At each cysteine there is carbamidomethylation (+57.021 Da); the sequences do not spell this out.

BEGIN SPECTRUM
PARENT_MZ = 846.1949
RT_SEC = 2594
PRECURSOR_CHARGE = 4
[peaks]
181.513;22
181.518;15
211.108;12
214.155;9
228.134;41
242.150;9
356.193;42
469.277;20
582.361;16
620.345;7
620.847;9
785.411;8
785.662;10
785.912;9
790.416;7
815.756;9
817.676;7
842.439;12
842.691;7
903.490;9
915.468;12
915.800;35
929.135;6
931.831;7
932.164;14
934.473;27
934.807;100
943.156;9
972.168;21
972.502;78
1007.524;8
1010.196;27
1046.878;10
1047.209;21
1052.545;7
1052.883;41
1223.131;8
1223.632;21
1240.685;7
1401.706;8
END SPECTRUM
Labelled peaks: 356.19 b3 | 228.13 b2 | 469.28 b4 | 582.36 b5 | 211.11 b2-NH3 | 785.91 y14-H2O 2+ M+1 | 620.85 y11 2+ M+1 | 785.41 y14-H2O 2+ | 620.35 y11 2+
Shortlist:
  VQQILGPMAPAHQYLFYANPHNTGIVFNIK (60%)

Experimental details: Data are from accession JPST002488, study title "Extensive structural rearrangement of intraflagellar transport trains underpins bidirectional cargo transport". The sample was taken from Chlamydomonas reinhardtii. Recorded for this sample: strain: CC-4422 (dhc1b-3, mt+); genotype: dhc1b-3 temperature-sensitive dynein-2 heavy chain mutant; material: cilia; treatment: 34 °C for 10 hours, in situ DSSO cross-linking; medium: Tris-acetate-phosphate (TAP); extract: DSSO cross-linked peptides, size exclusion chromatography fraction; fraction: SEC B2. The sample was digested using trypsin. The mass spectrometer used for acquisition was Orbitrap Eclipse.